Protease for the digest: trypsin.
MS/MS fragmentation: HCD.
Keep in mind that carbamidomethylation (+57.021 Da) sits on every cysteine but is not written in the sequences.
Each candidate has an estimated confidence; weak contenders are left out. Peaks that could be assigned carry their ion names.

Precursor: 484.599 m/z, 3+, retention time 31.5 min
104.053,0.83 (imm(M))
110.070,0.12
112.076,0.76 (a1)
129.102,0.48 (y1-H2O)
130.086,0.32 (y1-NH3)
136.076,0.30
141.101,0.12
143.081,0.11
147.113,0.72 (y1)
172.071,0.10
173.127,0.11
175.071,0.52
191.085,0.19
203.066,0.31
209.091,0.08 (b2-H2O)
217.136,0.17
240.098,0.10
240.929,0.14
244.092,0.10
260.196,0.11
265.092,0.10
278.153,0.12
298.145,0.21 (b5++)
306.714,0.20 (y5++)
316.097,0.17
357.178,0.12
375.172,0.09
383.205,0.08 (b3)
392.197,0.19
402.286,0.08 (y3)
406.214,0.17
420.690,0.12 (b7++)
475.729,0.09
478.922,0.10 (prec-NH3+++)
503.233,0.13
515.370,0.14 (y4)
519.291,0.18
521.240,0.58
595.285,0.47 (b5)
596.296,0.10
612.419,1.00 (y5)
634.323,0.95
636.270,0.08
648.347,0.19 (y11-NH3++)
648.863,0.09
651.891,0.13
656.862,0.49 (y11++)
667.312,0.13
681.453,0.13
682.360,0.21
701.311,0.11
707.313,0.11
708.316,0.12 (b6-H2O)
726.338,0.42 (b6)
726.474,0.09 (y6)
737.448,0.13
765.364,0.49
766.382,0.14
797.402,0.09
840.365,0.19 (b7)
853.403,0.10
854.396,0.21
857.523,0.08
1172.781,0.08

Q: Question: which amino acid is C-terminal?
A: It is lysine (K).

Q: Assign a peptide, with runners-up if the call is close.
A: (ac)-PSRPDMNPIRVK
Confidence: 0.99

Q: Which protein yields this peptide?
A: Cap-specific mRNA (nucleoside-2'-O-)-methyltransferase 1 (CMTR1, Q8N1G2), residues 693 to 704.